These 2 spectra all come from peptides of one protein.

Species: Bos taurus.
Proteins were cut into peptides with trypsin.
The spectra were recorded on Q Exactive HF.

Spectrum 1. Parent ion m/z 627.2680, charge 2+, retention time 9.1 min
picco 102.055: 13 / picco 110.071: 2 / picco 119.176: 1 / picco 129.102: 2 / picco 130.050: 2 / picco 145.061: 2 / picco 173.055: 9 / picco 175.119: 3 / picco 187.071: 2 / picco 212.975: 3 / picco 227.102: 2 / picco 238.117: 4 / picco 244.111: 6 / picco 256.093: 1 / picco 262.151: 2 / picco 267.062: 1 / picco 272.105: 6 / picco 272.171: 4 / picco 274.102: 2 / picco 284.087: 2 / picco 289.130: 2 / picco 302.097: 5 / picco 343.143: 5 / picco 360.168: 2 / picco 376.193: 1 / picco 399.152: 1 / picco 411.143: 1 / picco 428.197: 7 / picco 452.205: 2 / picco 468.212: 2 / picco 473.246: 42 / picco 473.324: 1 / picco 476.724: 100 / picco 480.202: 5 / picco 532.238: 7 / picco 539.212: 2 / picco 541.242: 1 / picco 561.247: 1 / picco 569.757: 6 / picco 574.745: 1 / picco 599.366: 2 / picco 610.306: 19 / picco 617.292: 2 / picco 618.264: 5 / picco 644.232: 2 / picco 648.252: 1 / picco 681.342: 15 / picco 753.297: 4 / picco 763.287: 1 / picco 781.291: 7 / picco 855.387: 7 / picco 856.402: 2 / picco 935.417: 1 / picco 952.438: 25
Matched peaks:
- y1 +R, 175.119
- y2 +S, 262.151
- y3 +N, 376.193
- y4 +P, 473.246
- y5 +H, 610.306
- y6 +A, 681.342
- y7 +C[Propionamide], 855.387
- y7^2, 428.197
- y8 +P, 952.438
- y8^2, 476.724
- y9^2 +E, 541.242
- y10^2 +G, 569.757
- b2 +DG, 173.055
- b3 +E, 302.097
- b4 +P, 399.152
- b6 +C[Propionamide]A, 644.232
- b7 +H, 781.291
- y8-17, 935.417
- y8-17^2, 468.212
- y9-18^2, 532.238
- y10-17^2, 561.247
- b3-18, 284.087
- b7-18, 763.287
- a2, 145.061
- a3, 274.102
- a7, 753.297
- precursor-18^2, 618.264
- GE internal, 187.071
- EP internal, 227.102
- PC[Propionamide]-28 internal, 244.111
- PC[Propionamide] internal, 272.105
- PC[Propionamide]A internal, 343.143
- PC[Propionamide]AH internal, 480.202
- immonium E, 102.055
- immonium H, 110.071
Top hit: DGEPC[Propionamide]AHPNSR
Match confidence: very high

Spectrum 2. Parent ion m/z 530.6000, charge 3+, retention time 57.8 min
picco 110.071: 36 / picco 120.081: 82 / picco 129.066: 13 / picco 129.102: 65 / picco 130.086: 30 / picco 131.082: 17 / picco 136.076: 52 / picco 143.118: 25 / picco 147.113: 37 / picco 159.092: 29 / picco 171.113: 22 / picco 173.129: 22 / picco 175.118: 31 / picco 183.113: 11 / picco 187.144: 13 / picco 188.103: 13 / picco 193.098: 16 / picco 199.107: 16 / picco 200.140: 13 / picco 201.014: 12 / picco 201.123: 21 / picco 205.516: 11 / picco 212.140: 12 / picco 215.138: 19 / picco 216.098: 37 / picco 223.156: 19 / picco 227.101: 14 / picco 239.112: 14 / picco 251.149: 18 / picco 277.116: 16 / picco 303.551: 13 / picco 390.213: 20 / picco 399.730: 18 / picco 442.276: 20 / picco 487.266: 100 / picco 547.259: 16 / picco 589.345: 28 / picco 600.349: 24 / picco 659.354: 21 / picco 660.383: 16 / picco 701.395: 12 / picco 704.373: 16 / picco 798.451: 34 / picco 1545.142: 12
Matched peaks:
- y1 +K, 147.113
- y3 +GW, 390.213
- y4 +P, 487.266
- y5 +L, 600.349
- y6 +T, 701.395
- y7 +P, 798.451
- y7^2, 399.730
- b2 +TN, 216.098
- b5 +LAM[Oxidation], 547.259
- y1-18, 129.102
- y1-17, 130.086
- a2, 188.103
- immonium W, 159.092
Top hit: TNLAM[Oxidation]MNPTLPGWK
Match confidence: high
Alternatives: TNLAMM[Oxidation]NPTLPGWK (very low)
Same sequence; the site is what is uncertain.

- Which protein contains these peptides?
  Phosphoenolpyruvate carboxykinase, cytosolic [GTP] (PCK1, Q8HYZ4).

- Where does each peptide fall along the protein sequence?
  TNLAMMNPTLPGWK (291-304), DGEPCAHPNSR (395-405).

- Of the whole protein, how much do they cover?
  4% (25 of 622 residues).